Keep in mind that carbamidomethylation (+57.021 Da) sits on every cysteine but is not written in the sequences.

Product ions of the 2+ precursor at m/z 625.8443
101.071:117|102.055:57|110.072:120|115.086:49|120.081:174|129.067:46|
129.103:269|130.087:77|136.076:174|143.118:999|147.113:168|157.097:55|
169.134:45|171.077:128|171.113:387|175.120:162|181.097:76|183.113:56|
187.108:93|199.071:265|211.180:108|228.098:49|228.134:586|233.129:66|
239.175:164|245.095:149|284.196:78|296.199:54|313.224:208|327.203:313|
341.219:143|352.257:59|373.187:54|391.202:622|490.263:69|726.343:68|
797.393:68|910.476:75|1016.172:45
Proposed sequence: GIGLLATAYPM[+15.9949]K [very high, 99%]
PTMs: oxidation on M11
Elemental formula: C57H95N13O16S
Share of listed intensity explained: 68%
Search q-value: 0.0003
Organism: Cupriavidus necator
Measured neutral mass: 1249.674 Da
Peak annotations:
a2	143.118
y3	391.202
b3	228.134
b2	171.113
y3-CH4SO	327.203
y1-H2O	129.103
a4	313.224
immonium Y	136.076
y1	147.113
internal PM[+15.9949]	245.095
b4	341.219
internal IGL	284.196
y1-NH3	130.087
y8	910.476
y4-CH4SO	490.263
y7	797.393

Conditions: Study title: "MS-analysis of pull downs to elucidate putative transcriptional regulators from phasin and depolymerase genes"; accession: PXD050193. Sample species: Cupriavidus necator H16. Recorded for this sample: strain: Re2058/pCB113 (derived from H16); material: promoter pull-down eluate from crude protein extract; medium: mineral salts medium with canola oil and urea; treatment: promoter DNA pull-down. Digestion was done with trypsin. Acquisition instrument: Q Exactive HF. Fragments with a clear isotope pattern were recalculated as singly charged ions.